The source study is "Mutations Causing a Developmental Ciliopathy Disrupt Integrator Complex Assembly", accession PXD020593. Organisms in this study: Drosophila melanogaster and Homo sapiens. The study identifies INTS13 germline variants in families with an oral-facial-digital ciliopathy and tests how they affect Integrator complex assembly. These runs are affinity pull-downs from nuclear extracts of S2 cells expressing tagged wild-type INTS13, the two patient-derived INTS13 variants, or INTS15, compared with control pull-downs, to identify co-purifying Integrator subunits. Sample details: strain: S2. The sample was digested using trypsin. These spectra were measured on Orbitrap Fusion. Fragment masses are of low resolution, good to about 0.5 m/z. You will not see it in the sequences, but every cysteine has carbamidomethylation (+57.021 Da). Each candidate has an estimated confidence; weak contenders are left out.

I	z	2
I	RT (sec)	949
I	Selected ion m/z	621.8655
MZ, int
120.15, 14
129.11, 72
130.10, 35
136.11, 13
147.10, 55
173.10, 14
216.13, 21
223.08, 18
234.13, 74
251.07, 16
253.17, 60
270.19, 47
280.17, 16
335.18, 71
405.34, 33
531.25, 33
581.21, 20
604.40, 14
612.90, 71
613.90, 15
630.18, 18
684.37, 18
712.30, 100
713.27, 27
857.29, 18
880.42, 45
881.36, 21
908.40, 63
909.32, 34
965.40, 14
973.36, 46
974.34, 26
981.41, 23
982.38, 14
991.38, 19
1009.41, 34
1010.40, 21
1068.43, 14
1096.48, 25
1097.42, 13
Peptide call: IRPLTMPVTSK, near certain, 99%
Error: -0.1 ppm
Taxon: Drosophila melanogaster
Neutral mass: 1241.716 Da
Order taken from the database: I1-R2, P3-T5
Fragment ions:
* 712.30 = b6
* 234.13 = y2
* 129.11 = y1-H2O
* 612.90 = parent-H2O++
* 335.18 = y3
* 908.40 = b8
* 253.17 = b2-NH3
* 147.10 = y1
* 270.19 = b2
* 973.36 = y9
* 1009.41 = b9
* 909.32 = b8 13C
* 405.34 = b7++
* 531.25 = y5
* 713.27 = b6 13C
* 974.34 = y9 13C
* 1096.48 = b10
* 981.41 = a9
* 216.13 = y2-H2O
* 1010.40 = b9 13C
* 581.21 = b5
* 991.38 = b9-H2O
* 684.37 = a6
* 1068.43 = a10
* 1097.42 = b10 13C